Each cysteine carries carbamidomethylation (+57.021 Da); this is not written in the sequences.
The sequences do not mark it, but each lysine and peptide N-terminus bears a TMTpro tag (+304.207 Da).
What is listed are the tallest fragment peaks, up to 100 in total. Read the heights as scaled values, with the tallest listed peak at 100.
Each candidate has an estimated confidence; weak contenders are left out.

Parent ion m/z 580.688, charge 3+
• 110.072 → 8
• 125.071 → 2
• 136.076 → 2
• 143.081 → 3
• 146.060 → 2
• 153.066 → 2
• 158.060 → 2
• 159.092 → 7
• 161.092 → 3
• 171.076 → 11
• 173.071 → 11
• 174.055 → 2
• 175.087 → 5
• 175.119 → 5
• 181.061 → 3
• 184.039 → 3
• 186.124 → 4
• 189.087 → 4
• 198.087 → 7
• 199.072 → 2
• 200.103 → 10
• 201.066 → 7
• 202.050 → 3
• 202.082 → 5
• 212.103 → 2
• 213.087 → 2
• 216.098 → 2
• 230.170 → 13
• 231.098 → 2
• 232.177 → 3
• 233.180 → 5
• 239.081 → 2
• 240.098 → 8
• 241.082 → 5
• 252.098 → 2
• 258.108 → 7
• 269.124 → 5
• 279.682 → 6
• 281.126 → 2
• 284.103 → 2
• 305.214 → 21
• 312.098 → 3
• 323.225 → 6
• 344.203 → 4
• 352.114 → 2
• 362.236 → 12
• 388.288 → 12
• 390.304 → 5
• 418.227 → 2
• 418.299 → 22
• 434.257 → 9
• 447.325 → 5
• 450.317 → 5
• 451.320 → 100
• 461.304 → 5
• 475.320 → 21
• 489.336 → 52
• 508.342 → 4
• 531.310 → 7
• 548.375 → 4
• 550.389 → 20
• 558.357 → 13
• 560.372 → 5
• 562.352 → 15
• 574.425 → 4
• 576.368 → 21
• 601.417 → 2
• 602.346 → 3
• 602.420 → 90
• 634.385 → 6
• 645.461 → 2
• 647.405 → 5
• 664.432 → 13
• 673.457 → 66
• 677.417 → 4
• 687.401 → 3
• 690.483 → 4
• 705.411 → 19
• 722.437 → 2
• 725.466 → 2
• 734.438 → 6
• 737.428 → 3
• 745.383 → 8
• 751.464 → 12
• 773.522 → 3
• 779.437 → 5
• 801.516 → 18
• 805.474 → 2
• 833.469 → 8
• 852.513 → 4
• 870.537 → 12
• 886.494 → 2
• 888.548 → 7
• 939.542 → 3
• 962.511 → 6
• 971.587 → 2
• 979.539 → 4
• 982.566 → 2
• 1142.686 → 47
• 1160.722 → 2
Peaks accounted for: [(451.320, "y1 +K"), (550.389, "y2 +V"), (664.432, "y3 +N"), (751.464, "y4 +S"), (852.513, "y5 +T"), (939.542, "y6 +S"), (418.299, "b1 +I"), (489.336, "b2 +A"), (602.420, "b3 +L"), (673.457, "b4 +A"), (801.516, "b5 +Q"), (888.548, "b6 +S"), (647.405, "y3-17"), (734.438, "y4-17"), (870.537, "b6-18"), (971.587, "b7-18"), (390.304, "a1"), (574.425, "a3"), (645.461, "a4"), (773.522, "a5"), (161.092, "internal-ST-28"), (171.076, "internal-ST-18"), (189.087, "internal-ST"), (198.087, "internal-QS-18"), (200.103, "internal-AQ"), (202.082, "internal-SN"), (216.098, "internal-QS"), (305.214, "whole tag")]
Candidate: IALAQSTSNVK
Confidence in the match: 99%
Mods: only the fixed ones; Calculated monoisotopic mass: 1739.0438 Da; Matched intensity: 54%; Bonds covered: 10 of 10; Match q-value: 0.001; Order not shown by the fragments: none

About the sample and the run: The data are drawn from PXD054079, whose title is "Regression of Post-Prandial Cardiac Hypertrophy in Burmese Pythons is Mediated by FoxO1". Sample from Python bivittatus. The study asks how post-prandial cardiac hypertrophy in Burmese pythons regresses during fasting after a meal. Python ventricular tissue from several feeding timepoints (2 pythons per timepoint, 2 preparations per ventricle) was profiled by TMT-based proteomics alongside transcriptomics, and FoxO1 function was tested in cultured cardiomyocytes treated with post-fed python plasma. Sample details: material: heart ventricle tissue; mixed: pooled feeding timepoints (TMT multiplex). Proteins were digested with trypsin. MS used: Q Exactive HF-X. Multiply charged fragments may be listed at their singly charged m/z, since the data were charge-deconvoluted.